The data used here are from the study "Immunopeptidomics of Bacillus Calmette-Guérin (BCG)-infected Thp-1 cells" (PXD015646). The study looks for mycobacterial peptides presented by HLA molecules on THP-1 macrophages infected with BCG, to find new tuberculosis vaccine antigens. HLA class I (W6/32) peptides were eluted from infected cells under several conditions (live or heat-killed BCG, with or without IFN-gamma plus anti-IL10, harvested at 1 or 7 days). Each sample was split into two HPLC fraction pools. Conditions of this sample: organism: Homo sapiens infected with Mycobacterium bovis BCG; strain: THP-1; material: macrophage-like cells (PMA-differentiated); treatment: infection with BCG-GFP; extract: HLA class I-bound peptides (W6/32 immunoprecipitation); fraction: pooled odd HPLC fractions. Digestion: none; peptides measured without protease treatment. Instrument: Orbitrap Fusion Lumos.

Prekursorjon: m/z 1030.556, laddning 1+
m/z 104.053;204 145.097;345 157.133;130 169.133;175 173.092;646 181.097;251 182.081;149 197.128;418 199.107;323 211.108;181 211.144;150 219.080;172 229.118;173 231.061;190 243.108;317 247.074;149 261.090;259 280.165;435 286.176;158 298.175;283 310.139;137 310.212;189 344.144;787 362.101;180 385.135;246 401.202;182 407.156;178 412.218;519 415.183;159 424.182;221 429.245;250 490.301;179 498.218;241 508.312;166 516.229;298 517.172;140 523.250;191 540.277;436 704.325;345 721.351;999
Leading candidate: VPIPTVNQY, confident
Modifications: none
Formula: C48H75N11O14
Calculated mass: 1029.5495 Da
Share of listed intensity explained: 43%
Bonds covered: 6 of 8
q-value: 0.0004
Precursor neutral mass: 1029.549 Da
Order not fixed by the main ion series: V1-P2, P4-T5
Peak assignments: 721.351 y6; 412.218 int(PTVN); 540.277 int(PTVNQ); 280.165 int(PTV-H2O); 197.128 b2; 704.325 y6-NH3; 298.175 int(PTV); 424.182 y3; 523.250 y4; 310.212 b3; 490.301 b5-H2O; 169.133 a2; 508.312 b5; 182.081 y1; 310.139 y2